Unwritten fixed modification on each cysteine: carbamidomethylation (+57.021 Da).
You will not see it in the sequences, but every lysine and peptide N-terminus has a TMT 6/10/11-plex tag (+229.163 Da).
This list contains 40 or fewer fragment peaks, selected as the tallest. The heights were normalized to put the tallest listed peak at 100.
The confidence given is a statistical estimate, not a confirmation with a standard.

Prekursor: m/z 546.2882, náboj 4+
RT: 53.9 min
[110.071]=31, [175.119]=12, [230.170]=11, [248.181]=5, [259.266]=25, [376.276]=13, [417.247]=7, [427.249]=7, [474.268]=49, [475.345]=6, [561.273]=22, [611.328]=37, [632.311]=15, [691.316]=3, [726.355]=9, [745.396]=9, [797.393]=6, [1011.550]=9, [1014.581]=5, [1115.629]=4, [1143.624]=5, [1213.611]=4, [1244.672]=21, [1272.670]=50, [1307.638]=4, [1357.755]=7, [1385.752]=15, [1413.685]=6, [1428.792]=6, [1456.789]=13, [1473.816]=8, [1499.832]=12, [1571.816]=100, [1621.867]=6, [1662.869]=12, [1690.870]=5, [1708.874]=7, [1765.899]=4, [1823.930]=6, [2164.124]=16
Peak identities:
y(1)+ 175.119
y(3)+ 417.247
y(4)+ 474.268
y(5)+ 611.328
y(6)+ 726.355
y(7)+ 797.393
y(14)+ 1621.867
y(16)+ 1823.930
b(3)+ 561.273
b(4)+ 632.311
b(5)+ 745.396
b(7)+ 1014.581
b(8)+ 1143.624
b(9)+ 1272.670
b(10)+ 1385.752
b(11)+ 1456.789
b(12)+ 1571.816
b(13)+ 1708.874
b(14)+ 1765.899
y(11)-NH3+ 1307.638
b(13)-H2O+ 1690.870
a(8)+ 1115.629
a(9)+ 1244.672
a(10)+ 1357.755
a(11)+ 1428.792
imm. H 110.071
intact tag 230.170
Potential peptides:
1. ESDAILREEIAN(deam)HGLER, firm
Modified residues: deamidation on N12
Calculated monoisotopic mass: 2181.1229 Da
Precursor error: +0.4 ppm
Cleavages seen: 13 of 16
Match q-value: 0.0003
Organism: Bacillus subtilis
Observed mass: 2181.124 Da

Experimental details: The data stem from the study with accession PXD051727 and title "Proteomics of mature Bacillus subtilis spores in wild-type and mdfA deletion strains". The sample comes from Bacillus subtilis PY79. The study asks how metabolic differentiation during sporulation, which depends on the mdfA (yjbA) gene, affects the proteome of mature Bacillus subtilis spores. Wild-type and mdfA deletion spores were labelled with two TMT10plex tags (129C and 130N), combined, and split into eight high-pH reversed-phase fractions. Recorded for this sample: strain: PY79; material: mature spores; extract: high pH reversed-phase peptide fraction; fraction: 1. The digestion used trypsin. Analysis was carried out on Orbitrap Fusion.